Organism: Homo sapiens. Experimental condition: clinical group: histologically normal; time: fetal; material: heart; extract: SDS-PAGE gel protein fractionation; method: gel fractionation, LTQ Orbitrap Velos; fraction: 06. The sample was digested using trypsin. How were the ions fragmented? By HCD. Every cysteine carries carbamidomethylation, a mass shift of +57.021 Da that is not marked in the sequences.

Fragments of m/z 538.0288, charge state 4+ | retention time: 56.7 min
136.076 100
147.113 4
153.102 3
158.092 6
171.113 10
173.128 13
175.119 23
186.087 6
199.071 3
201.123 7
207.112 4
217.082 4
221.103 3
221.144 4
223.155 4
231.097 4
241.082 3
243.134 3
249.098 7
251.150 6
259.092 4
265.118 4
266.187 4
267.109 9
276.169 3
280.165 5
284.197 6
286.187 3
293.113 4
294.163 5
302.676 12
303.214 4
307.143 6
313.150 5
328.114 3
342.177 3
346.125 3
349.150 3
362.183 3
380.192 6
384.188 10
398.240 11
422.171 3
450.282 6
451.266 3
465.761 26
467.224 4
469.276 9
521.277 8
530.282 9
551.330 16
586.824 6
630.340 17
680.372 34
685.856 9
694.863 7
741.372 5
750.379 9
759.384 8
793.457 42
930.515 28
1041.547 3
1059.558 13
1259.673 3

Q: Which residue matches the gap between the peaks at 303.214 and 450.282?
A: They sit 147.068 apart, and that matches phenylalanine (F) (residue mass 147.068).

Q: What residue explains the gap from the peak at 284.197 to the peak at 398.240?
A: The gap is 114.043, which matches asparagine (N), residue mass 114.043.

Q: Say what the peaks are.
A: 136.076 imm(Y); 158.092 y1-17; 173.128 internal SL-28; 175.119 y1; 186.087 internal NA; 199.071 internal ES-18; 201.123 internal SL; 217.082 internal ES; 223.155 internal HL-28; 231.097 internal ET; 241.082 internal EE-18; 243.134 internal LE; 249.098 internal EH-18; 251.150 internal HL; 259.092 internal EE; 265.118 internal YE-28; 266.187 b2-18; 267.109 internal EH; 276.169 y4(2+); 284.197 b2; 286.187 y2-17; 293.113 internal YE; 303.214 y2; 328.114 internal EES-18; 346.125 internal EES; 349.150 internal NAY; 362.183 internal LEH-18; 380.192 internal LEH; 398.240 b3; 450.282 y3; 451.266 b4-18; 465.761 y7(2+); 467.224 internal SLEH; 469.276 b4; 521.277 y8-18(2+); 530.282 y8(2+); 551.330 y4; 586.824 y9(2+); 630.340 y10(2+); 680.372 y5; 685.856 y11-18(2+); 694.863 y11(2+); 750.379 y12-18(2+); 759.384 y12(2+); 793.457 y6; 930.515 y7; 1041.547 y8-18; 1059.558 y8; 1259.673 y10

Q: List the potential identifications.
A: [Acetyl]-LKNAYEESLEHLETFKR (confidence 99%)

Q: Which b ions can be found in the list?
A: b2, b3 and b4.

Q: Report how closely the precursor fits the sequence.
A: Calculated m/z 538.0286 implies an error of +0.4 ppm.

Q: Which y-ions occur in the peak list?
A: y1, y2, y3, y4, y5, y6, y7, y8, y9, y10, y11 and y12.